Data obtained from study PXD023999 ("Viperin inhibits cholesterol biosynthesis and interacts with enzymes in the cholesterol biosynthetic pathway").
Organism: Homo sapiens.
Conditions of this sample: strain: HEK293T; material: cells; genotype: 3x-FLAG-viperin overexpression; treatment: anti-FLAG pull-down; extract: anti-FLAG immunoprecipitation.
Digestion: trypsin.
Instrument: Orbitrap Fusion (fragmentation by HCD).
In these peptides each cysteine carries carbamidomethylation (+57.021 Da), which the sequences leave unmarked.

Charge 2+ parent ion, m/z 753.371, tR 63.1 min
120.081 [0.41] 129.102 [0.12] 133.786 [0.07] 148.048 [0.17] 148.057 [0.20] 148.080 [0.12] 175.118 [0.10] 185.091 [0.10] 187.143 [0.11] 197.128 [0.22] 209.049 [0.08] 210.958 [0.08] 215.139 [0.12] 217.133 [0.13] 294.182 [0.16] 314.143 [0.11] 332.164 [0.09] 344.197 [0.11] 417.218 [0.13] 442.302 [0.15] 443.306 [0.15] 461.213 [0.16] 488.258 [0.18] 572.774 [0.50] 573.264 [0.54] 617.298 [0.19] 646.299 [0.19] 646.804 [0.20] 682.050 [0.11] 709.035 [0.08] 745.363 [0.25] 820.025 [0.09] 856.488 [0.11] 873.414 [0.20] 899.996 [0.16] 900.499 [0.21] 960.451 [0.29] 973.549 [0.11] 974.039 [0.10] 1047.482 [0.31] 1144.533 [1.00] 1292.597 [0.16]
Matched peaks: 175.118 = y1 | 417.218 = y3 | 488.258 = y4 | 617.298 = y5 | 745.363 = y6 | 873.414 = y7 | 960.451 = y8 | 1047.482 = y9 | 1144.533 = y10 | 572.774 = y10^2+ | 646.299 = y11^2+ | 215.139 = b2 | 197.128 = b2-18 | 344.197 = b3-18 | 187.143 = a2 | 185.091 = internal-PS | 314.143 = internal-AQN | 120.081 = imm F | 646.804 = y11^2+ iso1
ID: ITFPSSQQEAQNR (very strong)
Modifications: none; Molecular formula: C63H100N20O23; Cleavages seen: 10 of 12; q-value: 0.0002; Protein match: Chromosome transmission fidelity protein 18 homolog (CHTF18, Q8WVB6); Position in protein: 717-729; Precursor neutral mass: 1504.727 Da; Residues the ladder does not order: I1-T2, Q11-N12